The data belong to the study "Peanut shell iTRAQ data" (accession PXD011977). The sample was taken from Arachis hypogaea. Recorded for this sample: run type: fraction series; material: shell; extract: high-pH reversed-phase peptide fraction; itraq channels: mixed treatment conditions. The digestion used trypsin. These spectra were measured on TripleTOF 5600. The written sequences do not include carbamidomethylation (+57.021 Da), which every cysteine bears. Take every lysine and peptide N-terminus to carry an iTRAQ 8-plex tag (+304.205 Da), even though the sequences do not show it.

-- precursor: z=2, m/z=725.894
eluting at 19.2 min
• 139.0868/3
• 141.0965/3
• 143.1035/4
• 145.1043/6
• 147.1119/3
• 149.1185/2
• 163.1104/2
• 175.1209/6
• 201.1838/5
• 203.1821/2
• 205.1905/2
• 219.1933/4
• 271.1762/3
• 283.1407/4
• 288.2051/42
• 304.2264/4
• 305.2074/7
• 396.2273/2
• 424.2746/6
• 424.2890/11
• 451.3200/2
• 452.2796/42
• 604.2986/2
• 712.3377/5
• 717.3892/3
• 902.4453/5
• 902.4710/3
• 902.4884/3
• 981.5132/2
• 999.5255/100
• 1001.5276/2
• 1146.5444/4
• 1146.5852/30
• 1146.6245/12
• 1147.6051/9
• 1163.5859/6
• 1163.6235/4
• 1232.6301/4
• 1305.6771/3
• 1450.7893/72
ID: FPGQLNSDLR - very high
Mods: only the fixed ones
Formula: C57[13C]7H103N18[15N]O19
Matched intensity: 76%
Bonds covered: 6 of 9
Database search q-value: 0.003
Fragment ions:
• 139.0868/3 (unassigned)
• 141.0965/3 (unassigned)
• 143.1035/4 (unassigned)
• 145.1043/6 (unassigned)
• 147.1119/3 (unassigned)
• 149.1185/2 (unassigned)
• 163.1104/2 (unassigned)
• 175.1209/6 (y1)
• 201.1838/5 (unassigned)
• 203.1821/2 (unassigned)
• 205.1905/2 (unassigned)
• 219.1933/4 (unassigned)
• 271.1762/3 (y2-NH3)
• 283.1407/4 (int(PGQ))
• 288.2051/42 (y2)
• 304.2264/4 (unassigned)
• 305.2074/7 (unassigned)
• 396.2273/2 (int(PGQL))
• 424.2746/6 (unassigned)
• 424.2890/11 (a1)
• 451.3200/2 (unassigned)
• 452.2796/42 (b1)
• 604.2986/2 (y5)
• 712.3377/5 (unassigned)
• 717.3892/3 (y6)
• 902.4453/5 (unassigned)
• 902.4710/3 (y8)
• 902.4884/3 (unassigned)
• 981.5132/2 (y9-H2O)
• 999.5255/100 (y9)
• 1001.5276/2 (unassigned)
• 1146.5444/4 (unassigned)
• 1146.5852/30 (b8-NH3)
• 1146.6245/12 (unassigned)
• 1147.6051/9 (unassigned)
• 1163.5859/6 (b8)
• 1163.6235/4 (unassigned)
• 1232.6301/4 (unassigned)
• 1305.6771/3 (unassigned)
• 1450.7893/72 (prec)